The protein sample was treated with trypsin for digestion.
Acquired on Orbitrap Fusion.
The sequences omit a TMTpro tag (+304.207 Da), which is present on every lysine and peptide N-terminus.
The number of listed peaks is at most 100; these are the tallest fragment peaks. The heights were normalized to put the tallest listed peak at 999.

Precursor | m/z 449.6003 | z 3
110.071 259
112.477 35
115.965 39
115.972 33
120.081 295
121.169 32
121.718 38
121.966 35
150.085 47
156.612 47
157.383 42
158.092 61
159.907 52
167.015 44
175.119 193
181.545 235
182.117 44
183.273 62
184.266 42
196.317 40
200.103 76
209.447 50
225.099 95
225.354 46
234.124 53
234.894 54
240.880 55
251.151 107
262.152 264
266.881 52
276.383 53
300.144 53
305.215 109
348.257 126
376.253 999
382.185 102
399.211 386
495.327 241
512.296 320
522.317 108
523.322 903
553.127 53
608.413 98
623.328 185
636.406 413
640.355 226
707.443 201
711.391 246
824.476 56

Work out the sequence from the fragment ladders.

For precursor m/z 449.6003 and charge 3+: neutral mass 1345.779 Da.

y series read C-terminus first; origin at water plus a proton (19.018):
y1 175.119: +156.101 = R
y2 262.152: +87.033 = S
y3 399.211: +137.059 = H
y4 512.296: +113.085 = L/I
y5 640.355: +128.059 = Q
y6 711.391: +71.036 = A
y7 824.476: +113.085 = L/I
Last y ion to whole peptide (MH+): 522.31 = a mass that would fit A + F, after taking off the terminal +304.21

b series (read from the N-terminus; start 1.007, a proton):
b1 376.253: +375.246 = A with the terminal +304.21
b2 523.322: +147.069 = F
b3 636.406: +113.084 = L/I
b4 707.443: +71.037 = A

Answer: the peptide is AFLAQIHSR, with calculated mass 1345.779 Da. The steps do not tell L from I, so the letters chosen there are not shown by the ladders.

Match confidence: 99%
Fragment assignments:
- b1, 376.253
- b2, 523.322
- b3, 636.406
- y3, 399.211
- y4, 512.296
- immonium F, 120.081
- y2, 262.152
- immonium H, 110.071
- y6, 711.391
- a2, 495.327
- y5, 640.355
- b4, 707.443
- y1, 175.119
- y5-17, 623.328
- a1, 348.257
- intact tag, 305.215
- IH internal, 251.151
- y3-17, 382.185
- a3, 608.413
- HS internal, 225.099
- AQ internal, 200.103
- y1-17, 158.092
- y7, 824.476